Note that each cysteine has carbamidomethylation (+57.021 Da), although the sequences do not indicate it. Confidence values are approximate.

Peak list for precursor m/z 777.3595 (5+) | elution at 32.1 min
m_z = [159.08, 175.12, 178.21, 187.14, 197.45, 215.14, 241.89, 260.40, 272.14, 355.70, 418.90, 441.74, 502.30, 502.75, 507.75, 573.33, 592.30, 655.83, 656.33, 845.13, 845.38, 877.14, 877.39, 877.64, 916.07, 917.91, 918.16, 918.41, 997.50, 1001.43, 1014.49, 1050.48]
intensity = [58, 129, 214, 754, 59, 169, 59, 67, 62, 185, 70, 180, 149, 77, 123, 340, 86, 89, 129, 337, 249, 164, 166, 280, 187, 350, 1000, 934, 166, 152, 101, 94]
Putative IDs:
#1 TIYEHDRVPAGWNDESGSDRTADGNAADTAHALVDR, probability 90%
Mass error: +0.6 ppm; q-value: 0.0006; Protein match: Fatty acid synthase (MSMEI_4637, I7GCU8); Position in protein: 2-37; Protein's organism: Mycolicibacterium smegmatis; Measured neutral mass: 3881.761 Da; Stretches of unproven order: T1-I2, Y3-V8, P9-E15, S16-D23, N25-A27, T29-A30, L33-D35
Assignments: y1 175.12, a2 187.14, b2 215.14, y6++ 355.70, y8++ 441.74, y4 502.30, b8++ 507.75, y5 573.33, y13++ 655.83, y13++ iso1 656.33, b24+++ 877.39, y9 997.50, b8 1014.49, y21++ 1050.48

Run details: Sample from Mycolicibacterium smegmatis. Digestion protease: trypsin. Instrument: Orbitrap Fusion Lumos, HCD.